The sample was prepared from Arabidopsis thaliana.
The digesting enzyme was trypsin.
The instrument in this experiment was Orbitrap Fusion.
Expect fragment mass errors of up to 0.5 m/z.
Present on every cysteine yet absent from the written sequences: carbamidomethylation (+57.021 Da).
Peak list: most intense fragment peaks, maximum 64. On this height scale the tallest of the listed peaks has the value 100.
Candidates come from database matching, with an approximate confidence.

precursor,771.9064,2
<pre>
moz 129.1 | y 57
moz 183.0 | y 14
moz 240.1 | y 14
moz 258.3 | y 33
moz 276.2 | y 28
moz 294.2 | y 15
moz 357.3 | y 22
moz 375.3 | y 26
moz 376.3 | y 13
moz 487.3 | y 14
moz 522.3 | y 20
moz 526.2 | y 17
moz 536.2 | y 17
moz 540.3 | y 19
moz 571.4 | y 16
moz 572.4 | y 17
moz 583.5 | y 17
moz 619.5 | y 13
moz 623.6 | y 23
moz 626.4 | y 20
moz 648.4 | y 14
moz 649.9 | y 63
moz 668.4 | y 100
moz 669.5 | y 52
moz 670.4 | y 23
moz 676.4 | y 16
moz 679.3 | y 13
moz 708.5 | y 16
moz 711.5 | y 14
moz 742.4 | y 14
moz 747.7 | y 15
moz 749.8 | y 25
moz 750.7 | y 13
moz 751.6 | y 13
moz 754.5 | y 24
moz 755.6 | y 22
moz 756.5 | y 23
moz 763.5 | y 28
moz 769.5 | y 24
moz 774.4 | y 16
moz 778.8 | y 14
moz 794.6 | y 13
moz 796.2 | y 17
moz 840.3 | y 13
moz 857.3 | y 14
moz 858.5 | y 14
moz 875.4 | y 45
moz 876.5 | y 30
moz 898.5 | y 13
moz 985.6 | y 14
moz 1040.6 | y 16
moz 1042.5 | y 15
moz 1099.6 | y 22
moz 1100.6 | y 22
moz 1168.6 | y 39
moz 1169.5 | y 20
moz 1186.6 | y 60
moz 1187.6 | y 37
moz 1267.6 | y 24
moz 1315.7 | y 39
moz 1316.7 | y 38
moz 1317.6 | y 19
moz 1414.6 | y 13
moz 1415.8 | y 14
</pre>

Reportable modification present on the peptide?
Modifications to report: none.

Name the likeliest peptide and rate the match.
KVESGGSETPPVVEK
How sure: near certain

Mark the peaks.
y2 (276.2), y3 (375.3), y5 (571.4), y6 (668.4), y7 (769.5), y8 (898.5), y9 (985.6), y10 (1042.5), y11 (1099.6), y12 (1186.6), y13 (1315.7), y14 (1414.6), b3 (357.3), b8 (774.4), b9 (875.4), b12 (1168.6), b13 (1267.6), y1-H2O (129.1), b6-H2O (540.3), b9-NH3 (858.5), y6 M+1 (669.5), b9 M+1 (876.5), y12 M+1 (1187.6), y13 M+1 (1316.7), y14 M+1 (1415.8)

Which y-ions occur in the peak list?
y2, y3, y5, y6, y7, y8, y9, y10, y11, y12, y13 and y14.

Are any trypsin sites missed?
Cleavage was missed after K1, for a total of 1.

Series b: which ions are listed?
b3, b8, b9, b12 and b13.

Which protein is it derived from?
Eukaryotic translation initiation factor 4B1 (EIF4B1, Q9LIN5), residues 261 to 275; number of other genes with the same peptide: 4.